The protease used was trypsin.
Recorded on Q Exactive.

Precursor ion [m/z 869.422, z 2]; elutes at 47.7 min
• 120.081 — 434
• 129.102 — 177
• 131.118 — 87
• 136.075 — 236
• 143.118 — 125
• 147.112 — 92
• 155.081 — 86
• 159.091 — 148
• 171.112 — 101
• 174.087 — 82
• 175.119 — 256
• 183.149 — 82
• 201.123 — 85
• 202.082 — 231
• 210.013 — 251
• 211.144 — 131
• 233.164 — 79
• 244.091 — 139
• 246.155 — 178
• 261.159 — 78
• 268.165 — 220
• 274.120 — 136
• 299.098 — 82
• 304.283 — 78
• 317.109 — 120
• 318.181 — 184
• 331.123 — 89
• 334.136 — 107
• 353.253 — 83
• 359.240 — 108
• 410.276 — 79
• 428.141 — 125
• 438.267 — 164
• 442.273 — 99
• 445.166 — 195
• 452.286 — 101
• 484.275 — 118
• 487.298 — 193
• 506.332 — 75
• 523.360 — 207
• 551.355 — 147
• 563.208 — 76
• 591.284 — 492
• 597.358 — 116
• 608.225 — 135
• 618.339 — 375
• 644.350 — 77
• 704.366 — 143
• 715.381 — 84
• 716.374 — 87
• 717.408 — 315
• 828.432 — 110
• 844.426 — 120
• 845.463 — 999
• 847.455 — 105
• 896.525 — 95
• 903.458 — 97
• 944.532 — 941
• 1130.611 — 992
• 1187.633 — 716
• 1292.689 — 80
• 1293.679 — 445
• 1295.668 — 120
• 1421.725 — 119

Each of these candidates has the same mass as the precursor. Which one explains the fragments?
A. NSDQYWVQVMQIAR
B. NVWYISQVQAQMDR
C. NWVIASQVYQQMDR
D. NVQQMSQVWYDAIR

A: NSDQYWVQVMQIAR. The b and y ions that match come to 15 for A, 1 for B, 1 for C and 2 for D.

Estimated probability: 0.99
Labelled peaks:
m/z 136.075: immonium Y
m/z 159.091: immonium W
m/z 174.087: a2
m/z 175.119: y1
m/z 202.082: b2
m/z 244.091: internal-DQ
m/z 246.155: y2
m/z 299.098: b3-H2O
m/z 317.109: b3
m/z 331.123: internal-SDQ
m/z 359.240: y3
m/z 428.141: b4-NH3
m/z 445.166: b4
m/z 487.298: y4
m/z 608.225: b5
m/z 618.339: y5
m/z 717.408: y6
m/z 828.432: y7-NH3
m/z 845.463: y7
m/z 944.532: y8
m/z 1130.611: y9
m/z 1293.679: y10
m/z 1421.725: y11